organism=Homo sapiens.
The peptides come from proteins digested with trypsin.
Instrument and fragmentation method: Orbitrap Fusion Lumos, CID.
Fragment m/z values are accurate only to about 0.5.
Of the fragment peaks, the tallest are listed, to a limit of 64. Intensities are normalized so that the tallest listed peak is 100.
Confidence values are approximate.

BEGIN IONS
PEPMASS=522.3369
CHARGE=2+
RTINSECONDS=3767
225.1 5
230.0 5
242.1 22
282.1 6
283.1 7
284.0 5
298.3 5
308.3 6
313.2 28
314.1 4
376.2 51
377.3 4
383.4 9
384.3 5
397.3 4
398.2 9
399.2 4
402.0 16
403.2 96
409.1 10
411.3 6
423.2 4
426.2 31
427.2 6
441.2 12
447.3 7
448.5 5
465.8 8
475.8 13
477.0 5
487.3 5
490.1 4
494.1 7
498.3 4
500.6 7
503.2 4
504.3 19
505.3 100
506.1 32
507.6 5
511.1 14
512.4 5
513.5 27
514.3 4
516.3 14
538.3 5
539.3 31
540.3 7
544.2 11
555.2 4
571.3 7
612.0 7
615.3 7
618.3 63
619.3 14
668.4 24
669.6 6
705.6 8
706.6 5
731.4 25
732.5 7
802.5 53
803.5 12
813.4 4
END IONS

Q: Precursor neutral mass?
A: A neutral mass of 1042.659 Da follows from (m/z − 1.00728) × 2.

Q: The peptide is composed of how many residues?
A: A total of 7 residues.

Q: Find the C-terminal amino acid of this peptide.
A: Lysine, i.e. K.

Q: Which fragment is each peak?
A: y1 +K[TMT6plex] at 376.2, y2 +E at 505.3, y3 +L at 618.3, y4 +L at 731.4, y5 +A at 802.5, y5^2 at 402.0, b2 +LQ at 242.1, b3 +A at 313.2, b4 +L at 426.2, b5 +L at 539.3, b6 +E at 668.4, y2-18 at 487.3, b2-17 at 225.1, b4-17 at 409.1, a4 at 398.2, precursor-18^2 at 513.5, y1 iso1 at 377.3, b4 iso1 at 427.2, b5 iso1 at 540.3, y3 iso1 at 619.3, y4 iso1 at 732.5, y5 iso1 at 803.5

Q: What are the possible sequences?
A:
1. LQALLEK[TMT6plex] (very likely, 85%)
2. IQAILEK[TMT6plex] (long shot, 10%)
The sequence fits with Ile and with Leu.

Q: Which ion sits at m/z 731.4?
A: The signal at m/z 731.4 corresponds to y4, namely the last 4 residues (LLEK), charge 1+.

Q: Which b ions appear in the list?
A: b2, b3, b4, b5 and b6.

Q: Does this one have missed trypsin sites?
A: Zero missed sites.

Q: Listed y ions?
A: y1, y2, y3, y4 and y5.